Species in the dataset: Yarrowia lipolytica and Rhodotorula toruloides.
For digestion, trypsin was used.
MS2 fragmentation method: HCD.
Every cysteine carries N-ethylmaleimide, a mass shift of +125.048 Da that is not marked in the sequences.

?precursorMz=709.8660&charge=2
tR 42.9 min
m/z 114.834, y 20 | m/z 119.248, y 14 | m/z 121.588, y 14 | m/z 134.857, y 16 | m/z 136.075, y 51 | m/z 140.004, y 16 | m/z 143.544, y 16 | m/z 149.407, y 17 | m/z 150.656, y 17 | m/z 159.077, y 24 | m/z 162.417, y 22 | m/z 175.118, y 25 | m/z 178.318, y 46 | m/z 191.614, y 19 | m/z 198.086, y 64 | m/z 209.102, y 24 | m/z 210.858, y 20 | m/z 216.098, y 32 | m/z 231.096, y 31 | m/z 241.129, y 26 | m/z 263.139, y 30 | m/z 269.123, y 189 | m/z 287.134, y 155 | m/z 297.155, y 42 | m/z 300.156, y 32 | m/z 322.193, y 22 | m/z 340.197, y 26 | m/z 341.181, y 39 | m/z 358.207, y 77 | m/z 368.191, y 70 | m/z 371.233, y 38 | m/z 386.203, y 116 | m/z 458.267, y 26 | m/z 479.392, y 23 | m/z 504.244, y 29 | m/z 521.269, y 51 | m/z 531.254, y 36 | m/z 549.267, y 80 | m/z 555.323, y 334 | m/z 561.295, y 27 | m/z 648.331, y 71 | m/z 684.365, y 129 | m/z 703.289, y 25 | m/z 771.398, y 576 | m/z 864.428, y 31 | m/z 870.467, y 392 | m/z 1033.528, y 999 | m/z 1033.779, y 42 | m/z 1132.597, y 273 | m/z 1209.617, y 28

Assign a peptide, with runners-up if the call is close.
GASAVYVSEPSPVR 0.99

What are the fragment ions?
imm. Y	136.075
internal AS	159.077
y1	175.118
b3-H2O	198.086
b3	216.098
internal VY	263.139
b4-H2O	269.123
b4	287.134
a5	358.207
b5-H2O	368.191
b5	386.203
y4	458.267
a6	521.269
b6-H2O	531.254
b6	549.267
y5	555.323
b7	648.331
y6	684.365
y7	771.398
y8	870.467
y9	1033.528
y10	1132.597